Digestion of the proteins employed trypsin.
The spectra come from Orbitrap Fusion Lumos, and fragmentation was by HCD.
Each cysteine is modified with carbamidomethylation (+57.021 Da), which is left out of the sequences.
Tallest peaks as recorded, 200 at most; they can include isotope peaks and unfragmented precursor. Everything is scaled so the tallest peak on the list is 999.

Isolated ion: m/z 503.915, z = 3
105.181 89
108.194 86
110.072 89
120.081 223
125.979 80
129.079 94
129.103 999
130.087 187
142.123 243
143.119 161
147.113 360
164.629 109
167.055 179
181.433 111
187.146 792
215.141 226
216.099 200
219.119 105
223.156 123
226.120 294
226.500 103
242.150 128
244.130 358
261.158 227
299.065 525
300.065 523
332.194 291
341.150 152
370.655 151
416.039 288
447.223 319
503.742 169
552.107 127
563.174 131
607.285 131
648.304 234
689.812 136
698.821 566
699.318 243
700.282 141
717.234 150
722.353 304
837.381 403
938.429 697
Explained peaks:
mz,ion
147.113,y1 +K
261.158,y2 +N
332.194,y3 +A
447.223,y4 +D
722.353,y6 +FQ
837.381,y7 +D
938.429,y8 +T
648.304,y11++ +NDK
698.821,y12++ +T
215.141,b2 +IT
129.103,y1-H2O
130.087,y1-NH3
244.130,y2-NH3
187.146,a2
216.099,TN internal
120.081,imm(F)
699.318,y12++ isotope
Best match: ITNDKTDFQDANK (prob. 99%)
Modifications: none
Calculated monoisotopic mass: 1508.7107 Da
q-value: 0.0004
Precursor neutral mass: 1508.723 Da
Order not fixed by the main ion series: N3-K5, F8-Q9